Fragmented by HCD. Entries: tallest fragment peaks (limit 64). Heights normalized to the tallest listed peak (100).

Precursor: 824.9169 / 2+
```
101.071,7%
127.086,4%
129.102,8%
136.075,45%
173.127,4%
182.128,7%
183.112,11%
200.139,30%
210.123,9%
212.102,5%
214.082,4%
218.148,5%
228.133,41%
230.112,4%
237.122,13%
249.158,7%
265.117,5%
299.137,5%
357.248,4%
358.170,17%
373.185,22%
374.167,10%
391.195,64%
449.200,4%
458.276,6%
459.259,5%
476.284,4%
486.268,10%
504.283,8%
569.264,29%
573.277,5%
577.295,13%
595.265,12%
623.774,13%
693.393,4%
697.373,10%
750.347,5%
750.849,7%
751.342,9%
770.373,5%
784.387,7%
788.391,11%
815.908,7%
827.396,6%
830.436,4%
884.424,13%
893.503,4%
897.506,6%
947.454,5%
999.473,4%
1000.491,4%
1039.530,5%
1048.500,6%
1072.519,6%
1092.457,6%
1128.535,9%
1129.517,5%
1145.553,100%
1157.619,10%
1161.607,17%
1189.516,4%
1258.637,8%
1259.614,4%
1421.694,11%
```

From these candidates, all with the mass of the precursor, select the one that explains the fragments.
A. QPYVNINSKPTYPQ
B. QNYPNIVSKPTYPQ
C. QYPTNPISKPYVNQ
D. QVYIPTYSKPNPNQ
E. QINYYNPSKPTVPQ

D, namely QVYIPTYSKPNPNQ.

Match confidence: 99%
Fragment assignments:
101.071  a1
136.075  imm. Y
200.139  a2
210.123  b2-H2O
212.102  internal-PN
228.133  b2
237.122  internal-TY-CO
265.117  internal-TY
358.170  y3
373.185  b3-H2O
374.167  b3-NH3
391.195  b3
449.200  internal-PTYS
476.284  a4
486.268  b4-H2O
504.283  b4
569.264  y5
573.277  y10^2+
577.295  internal-PTYSK
784.387  y7
815.908  precursor-H2O^2+
947.454  y8
1048.500  y9
1128.535  y10-NH3
1145.553  y10
1258.637  y11
1421.694  y12